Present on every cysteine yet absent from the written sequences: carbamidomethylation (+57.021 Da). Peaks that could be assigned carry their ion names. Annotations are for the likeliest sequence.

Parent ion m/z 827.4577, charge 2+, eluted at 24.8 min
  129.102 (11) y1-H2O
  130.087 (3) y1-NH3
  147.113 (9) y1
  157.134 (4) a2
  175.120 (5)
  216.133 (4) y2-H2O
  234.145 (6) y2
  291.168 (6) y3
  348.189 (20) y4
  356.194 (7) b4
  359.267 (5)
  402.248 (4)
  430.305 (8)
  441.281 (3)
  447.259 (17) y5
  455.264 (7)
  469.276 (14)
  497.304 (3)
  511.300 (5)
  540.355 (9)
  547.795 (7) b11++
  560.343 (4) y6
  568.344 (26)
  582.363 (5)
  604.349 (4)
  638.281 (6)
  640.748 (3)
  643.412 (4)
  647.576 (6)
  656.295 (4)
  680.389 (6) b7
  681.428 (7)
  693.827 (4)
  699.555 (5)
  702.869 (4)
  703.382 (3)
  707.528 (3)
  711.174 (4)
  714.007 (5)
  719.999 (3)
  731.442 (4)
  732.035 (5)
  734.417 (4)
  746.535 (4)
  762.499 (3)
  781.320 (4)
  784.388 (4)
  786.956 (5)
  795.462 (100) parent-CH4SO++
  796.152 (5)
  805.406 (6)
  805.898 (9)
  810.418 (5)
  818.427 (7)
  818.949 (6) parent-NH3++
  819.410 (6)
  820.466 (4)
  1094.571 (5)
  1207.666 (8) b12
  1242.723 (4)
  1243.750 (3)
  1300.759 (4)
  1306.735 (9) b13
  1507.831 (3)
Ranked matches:
1. ALGNPARPM(+15.99)VAIVGGSK [secure]
Modified residues: oxidation on M9; Chemical formula: C71H124N22O21S; Theoretical neutral mass: 1652.9032 Da; Precursor error: -1.4 ppm; Share of listed intensity explained: 47%; Backbone bonds with an ion: 8 of 16; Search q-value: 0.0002; Observed mass: 1652.901 Da; Order not fixed by the main ion series: A1-N4, P5-R7, P8-A11

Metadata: Digested with trypsin. Measured on LTQ Orbitrap Elite (HCD).